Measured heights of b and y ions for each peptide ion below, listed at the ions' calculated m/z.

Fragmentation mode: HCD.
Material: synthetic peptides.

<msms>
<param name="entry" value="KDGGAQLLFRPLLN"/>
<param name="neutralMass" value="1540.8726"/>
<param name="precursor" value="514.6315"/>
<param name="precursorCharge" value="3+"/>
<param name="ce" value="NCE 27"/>
<mz>133.061 244.129 246.145 279.138 335.680 358.172 380.229 392.222 429.209 436.771 456.282 543.806 557.268 592.333 612.383 648.875 649.883 670.352 705.417 759.451 783.436 872.535 985.619</mz>
<RelativeIntensity>69 2 9 11 10 1 2 2 7 3 7 16 42 3 9 50 7 49 100 63 5 19 4</RelativeIntensity>
<assignment>"y1" "b2" "y2" "b6^2" "b7^2" "b4" "y6^2" "b8^2" "b5" "y7^2" "y4" "b10^2" "b6" "b11^2" "y5" "b12^2" "y12^2" "b7" "b13^2" "y6" "b8" "y7" "y8"</assignment>
</msms>

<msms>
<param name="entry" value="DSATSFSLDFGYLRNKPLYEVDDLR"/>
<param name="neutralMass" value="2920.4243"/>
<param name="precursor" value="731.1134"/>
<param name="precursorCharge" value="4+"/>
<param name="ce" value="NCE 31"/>
<mz>175.119 203.066 274.103 288.203 375.151 403.230 462.183 518.257 560.288 617.325 666.686 705.029 742.723 746.368 759.407 771.734 815.949 820.757 849.767 883.450 897.481 909.431 925.992 999.526 1022.515 1057.039 1113.581 1119.568 1157.097 1230.632 1274.148</mz>
<RelativeIntensity>10 22 9 100 13 11 2 5 11 15 7 6 8 14 5 16 4 15 13 8 6 22 24 28 7 35 15 27 24 6 2</RelativeIntensity>
<assignment>"y1" "b2" "b3" "y2" "b4" "y3" "b5" "y4" "y9^2" "y5" "y16^3" "y17^3" "y18^3" "y6" "y12^2" "y19^3" "y13^2" "y20^3" "y21^3" "y22^3" "y14^2" "y7" "y15^2" "y16^2" "y8" "y17^2" "y18^2" "y9" "y19^2" "y20^2" "y21^2"</assignment>
</msms>

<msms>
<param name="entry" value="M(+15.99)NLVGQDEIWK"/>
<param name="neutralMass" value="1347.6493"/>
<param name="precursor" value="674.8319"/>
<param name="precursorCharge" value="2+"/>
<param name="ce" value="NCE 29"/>
<mz>147.113 262.086 333.192 375.170 446.276 474.238 575.319 690.346 818.404 875.426 903.388 974.494 1087.578 1201.621</mz>
<RelativeIntensity>8 79 29 88 4 11 7 9 6 100 2 67 19 4</RelativeIntensity>
<assignment>"y1" "b2" "y2" "b3" "y3" "b4" "y4" "y5" "y6" "y7" "b8" "y8" "y9" "y10"</assignment>
</msms>

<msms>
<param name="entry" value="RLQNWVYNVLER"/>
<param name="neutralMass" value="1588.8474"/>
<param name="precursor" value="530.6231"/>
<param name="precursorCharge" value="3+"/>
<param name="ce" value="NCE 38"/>
<mz>175.119 270.192 304.162 349.690 398.251 417.246 512.294 516.314 630.357 698.373 793.420 797.442 892.489 960.505 1074.548</mz>
<RelativeIntensity>27 8 10 4 17 26 79 21 41 56 100 25 14 4 4</RelativeIntensity>
<assignment>"y1" "b2" "y2" "b5^2" "b3" "y3" "b4" "y4" "y5" "b5" "y6" "b6" "y7" "b7" "b8"</assignment>
</msms>

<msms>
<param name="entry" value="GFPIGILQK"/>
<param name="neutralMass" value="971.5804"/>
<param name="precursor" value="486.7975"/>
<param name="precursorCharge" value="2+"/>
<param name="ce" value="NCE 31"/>
<mz>147.113 205.097 275.171 302.150 384.753 388.255 501.340 558.361 671.445 768.498</mz>
<RelativeIntensity>7 7 7 3 100 13 3 76 32 49</RelativeIntensity>
<assignment>"y1" "b2" "y2" "b3" "y7^2" "y3" "y4" "y5" "y6" "y7"</assignment>
</msms>

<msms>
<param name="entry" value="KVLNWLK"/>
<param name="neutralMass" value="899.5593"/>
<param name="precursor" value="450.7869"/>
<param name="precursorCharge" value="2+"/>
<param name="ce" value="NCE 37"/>
<mz>147.113 228.171 260.197 341.255 446.276 455.298 560.319 641.377 673.403 754.461 772.472</mz>
<RelativeIntensity>97 12 61 9 64 6 45 18 100 3 76</RelativeIntensity>
<assignment>"y1" "b2" "y2" "b3" "y3" "b4" "y4" "b5" "y5" "b6" "y6"</assignment>
</msms>

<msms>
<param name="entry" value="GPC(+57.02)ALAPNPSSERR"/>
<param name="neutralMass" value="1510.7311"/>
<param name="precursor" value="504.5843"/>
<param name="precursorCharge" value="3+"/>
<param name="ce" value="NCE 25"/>
<mz>155.081 166.114 175.119 315.112 331.220 366.193 386.149 471.741 499.233 507.260 563.802 570.270 599.320 634.327 679.336</mz>
<RelativeIntensity>11 2 1 24 2 2 12 38 9 67 89 5 100 1 76</RelativeIntensity>
<assignment>"b2" "y2^2" "y1" "b3" "y2" "y6^2" "b4" "y8^2" "b5" "y9^2" "y10^2" "b6" "y11^2" "y5" "y12^2"</assignment>
</msms>

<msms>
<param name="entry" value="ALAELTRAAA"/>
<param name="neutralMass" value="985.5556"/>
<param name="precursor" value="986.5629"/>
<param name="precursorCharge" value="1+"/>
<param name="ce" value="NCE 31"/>
<mz>185.128 256.166 385.208 388.230 489.278 498.292 599.340 602.362 731.405 755.441 802.442 826.478 897.515 915.526</mz>
<RelativeIntensity>12 18 63 13 14 26 10 86 7 82 8 24 37 100</RelativeIntensity>
<assignment>"b2" "b3" "b4" "y4" "y5" "b5" "b6" "y6" "y7" "b7" "y8" "b8" "b9" "y9"</assignment>
</msms>

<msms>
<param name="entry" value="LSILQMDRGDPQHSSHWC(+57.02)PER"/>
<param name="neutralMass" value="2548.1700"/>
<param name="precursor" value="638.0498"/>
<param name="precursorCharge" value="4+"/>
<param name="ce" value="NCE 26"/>
<mz>175.119 201.123 314.207 401.214 442.695 474.211 561.245 583.594 598.257 665.616 708.303 710.812 745.997 747.324 783.692 801.417 812.703 833.404 971.415 1058.447 1129.567</mz>
<RelativeIntensity>8 30 8 5 3 19 3 3 5 19 57 54 84 14 86 5 100 3 5 5 5</RelativeIntensity>
<assignment>"y1" "b2" "b3" "y3" "y6^2" "y11^3" "y4" "y14^3" "y9^2" "y16^3" "y17^3" "y11^2" "y18^3" "y5" "y19^3" "b7" "y20^3" "b15^2" "y7" "y8" "b10"</assignment>
</msms>

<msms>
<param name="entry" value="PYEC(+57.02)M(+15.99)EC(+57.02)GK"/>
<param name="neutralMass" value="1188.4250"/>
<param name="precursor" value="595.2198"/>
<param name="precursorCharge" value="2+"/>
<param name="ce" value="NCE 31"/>
<mz>147.113 204.134 261.123 364.165 390.166 493.208 546.693 800.274 929.316 1092.380</mz>
<RelativeIntensity>14 26 56 33 23 14 13 36 100 70</RelativeIntensity>
<assignment>"y1" "y2" "b2" "y3" "b3" "y4" "y8^2" "y6" "y7" "y8"</assignment>
</msms>